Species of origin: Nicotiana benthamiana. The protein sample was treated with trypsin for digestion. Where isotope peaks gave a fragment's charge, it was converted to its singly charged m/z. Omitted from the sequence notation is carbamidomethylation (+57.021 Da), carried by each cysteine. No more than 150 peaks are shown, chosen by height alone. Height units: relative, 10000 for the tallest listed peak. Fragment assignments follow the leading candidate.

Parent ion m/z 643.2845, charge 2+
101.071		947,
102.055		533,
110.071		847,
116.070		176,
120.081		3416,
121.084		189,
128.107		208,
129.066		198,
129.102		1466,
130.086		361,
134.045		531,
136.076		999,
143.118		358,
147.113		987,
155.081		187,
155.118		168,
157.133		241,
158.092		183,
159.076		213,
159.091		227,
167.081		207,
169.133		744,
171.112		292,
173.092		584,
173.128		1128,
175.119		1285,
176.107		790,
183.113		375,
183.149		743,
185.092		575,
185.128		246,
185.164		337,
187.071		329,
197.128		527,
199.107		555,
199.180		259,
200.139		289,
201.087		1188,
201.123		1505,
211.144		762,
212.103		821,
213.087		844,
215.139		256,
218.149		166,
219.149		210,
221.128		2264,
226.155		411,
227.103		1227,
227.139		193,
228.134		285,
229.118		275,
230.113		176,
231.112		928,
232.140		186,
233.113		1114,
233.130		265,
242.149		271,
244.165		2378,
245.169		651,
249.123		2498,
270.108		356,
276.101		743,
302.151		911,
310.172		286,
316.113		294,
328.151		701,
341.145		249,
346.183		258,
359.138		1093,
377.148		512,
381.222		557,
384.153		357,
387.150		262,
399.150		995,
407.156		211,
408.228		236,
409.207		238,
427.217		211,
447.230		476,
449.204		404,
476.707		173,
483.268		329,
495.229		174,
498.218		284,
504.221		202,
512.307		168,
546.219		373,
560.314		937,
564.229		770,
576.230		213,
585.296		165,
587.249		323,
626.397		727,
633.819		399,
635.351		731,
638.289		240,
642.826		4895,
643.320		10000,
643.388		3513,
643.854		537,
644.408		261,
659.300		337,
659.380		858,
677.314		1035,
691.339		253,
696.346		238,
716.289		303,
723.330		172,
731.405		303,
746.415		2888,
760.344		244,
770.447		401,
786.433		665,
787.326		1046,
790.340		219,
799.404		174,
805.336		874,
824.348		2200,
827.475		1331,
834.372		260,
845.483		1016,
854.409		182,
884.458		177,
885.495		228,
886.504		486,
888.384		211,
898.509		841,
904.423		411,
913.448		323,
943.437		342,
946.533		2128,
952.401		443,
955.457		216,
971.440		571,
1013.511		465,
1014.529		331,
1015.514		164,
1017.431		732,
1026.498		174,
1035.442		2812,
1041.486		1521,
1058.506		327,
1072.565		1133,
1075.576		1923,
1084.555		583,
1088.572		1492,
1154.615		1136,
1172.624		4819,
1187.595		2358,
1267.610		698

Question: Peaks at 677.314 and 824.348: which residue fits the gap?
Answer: Taking the difference yields 147.034, in agreement with methionine (M) with oxidation, residue mass 147.035.

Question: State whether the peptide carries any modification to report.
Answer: Yes, specifically oxidation on M7.

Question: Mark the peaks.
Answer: y1+ +D 134.045 | y2+ +V 233.113 | b2+ +FT 249.123 | b4+ +AE 449.204 | b5+ +D 564.229 | b6+ +I 677.314 | b7+ +M(+15.99) 824.348 | b8+ +Q 952.401 | b2-H2O+ 231.112 | b3-H2O+ 302.151 | b5-H2O+ 546.219 | b6-H2O+ 659.300 | b9-H2O+ 1035.442 | a2+ 221.128 | int(AED) 316.113 | int(M(+15.99)QT-H2O) 359.138 | int(M(+15.99)QT) 377.148 | imm(Q) 101.071 | imm(E) 102.055 | imm(F) 120.081 | imm(F) iso1 121.084

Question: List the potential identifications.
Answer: FTAEDIM(+15.99)QTVD
How sure: 99%
Not ruled out: nothing close

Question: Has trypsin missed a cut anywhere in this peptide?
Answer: Zero missed sites.